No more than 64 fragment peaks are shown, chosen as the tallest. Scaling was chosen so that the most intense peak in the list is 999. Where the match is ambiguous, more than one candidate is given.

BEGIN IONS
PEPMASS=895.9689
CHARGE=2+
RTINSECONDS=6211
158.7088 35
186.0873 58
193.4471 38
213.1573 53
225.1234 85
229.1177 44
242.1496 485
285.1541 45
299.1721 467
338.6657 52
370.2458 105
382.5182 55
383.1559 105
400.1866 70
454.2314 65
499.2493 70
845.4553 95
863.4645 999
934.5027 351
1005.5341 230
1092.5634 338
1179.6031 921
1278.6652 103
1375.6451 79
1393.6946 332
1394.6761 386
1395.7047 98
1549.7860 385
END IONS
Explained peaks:
863.4645 y8
934.5027 y9 +A
1005.5341 y10 +A
1092.5634 y11 +S
1179.6031 y12 +S
1278.6652 y13 +V
1393.6946 y14 +D
1549.7860 y16 +GV
242.1496 b2 +IQ
299.1721 b3 +G
845.4553 y8-H2O
225.1234 b2-NH3
186.0873 int(QG)
285.1541 int(QGV)
Peptide matches:
1. IQGVDVSSAAPTSGNFLK | confident
Modified residues: none; Mass error: +1.2 ppm; Cleavages seen: 9 of 17; Observed mass: 1789.923 Da

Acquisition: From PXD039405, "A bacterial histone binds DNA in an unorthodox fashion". Sample details: organism: Bdellovibrio bacteriovorus; material: cells; extract: whole cell extract; method: Q Exactive, HCD, 120 min gradient. The protein sample was treated with trypsin for digestion. The fragments were produced by HCD.